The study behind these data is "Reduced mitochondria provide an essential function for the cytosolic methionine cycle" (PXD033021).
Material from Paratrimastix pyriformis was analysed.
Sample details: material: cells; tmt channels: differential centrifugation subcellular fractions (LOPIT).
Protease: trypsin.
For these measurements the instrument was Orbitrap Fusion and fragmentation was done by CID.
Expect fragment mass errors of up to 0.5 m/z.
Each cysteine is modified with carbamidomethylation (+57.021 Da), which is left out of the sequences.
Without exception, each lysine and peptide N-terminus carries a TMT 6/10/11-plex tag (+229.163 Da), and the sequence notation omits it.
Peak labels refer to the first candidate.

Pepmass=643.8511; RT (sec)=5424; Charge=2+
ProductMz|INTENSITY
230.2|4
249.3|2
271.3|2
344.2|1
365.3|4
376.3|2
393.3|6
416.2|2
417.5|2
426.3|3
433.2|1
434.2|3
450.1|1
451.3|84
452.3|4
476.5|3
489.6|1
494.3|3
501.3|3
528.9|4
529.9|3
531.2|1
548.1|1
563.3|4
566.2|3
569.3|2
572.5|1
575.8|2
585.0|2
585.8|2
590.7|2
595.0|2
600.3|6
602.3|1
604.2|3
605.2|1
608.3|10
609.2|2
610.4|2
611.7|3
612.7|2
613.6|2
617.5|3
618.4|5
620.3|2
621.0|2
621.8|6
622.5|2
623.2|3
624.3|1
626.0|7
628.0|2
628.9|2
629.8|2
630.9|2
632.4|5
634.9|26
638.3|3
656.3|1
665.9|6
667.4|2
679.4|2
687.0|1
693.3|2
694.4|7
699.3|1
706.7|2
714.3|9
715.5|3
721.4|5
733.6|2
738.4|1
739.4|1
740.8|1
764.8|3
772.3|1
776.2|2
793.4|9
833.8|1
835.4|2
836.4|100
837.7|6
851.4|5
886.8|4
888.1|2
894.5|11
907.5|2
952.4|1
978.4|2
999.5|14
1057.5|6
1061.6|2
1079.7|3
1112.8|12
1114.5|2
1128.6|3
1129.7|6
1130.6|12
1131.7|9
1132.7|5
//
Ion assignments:
y3 451.3
y6 793.4
y7 894.5
b1 393.3
b2 494.3
b3 608.3
b4 721.4
b5 836.4
b6 999.5
y3-NH3 434.2
a1 365.3
precursor-H2O²⁺ 634.9
y3 13C 452.3
b3 13C 609.2
Call: YTNLN(deam)YLR
How sure: firm
Could also be: none
Theoretical neutral mass: 1285.6869 Da | Precursor error: +0.5 ppm | Bonds covered: 6 of 7 | Protein match: fructose-bisphosphate aldolase (FBA, A0SNW9) | Protein positions: 56-63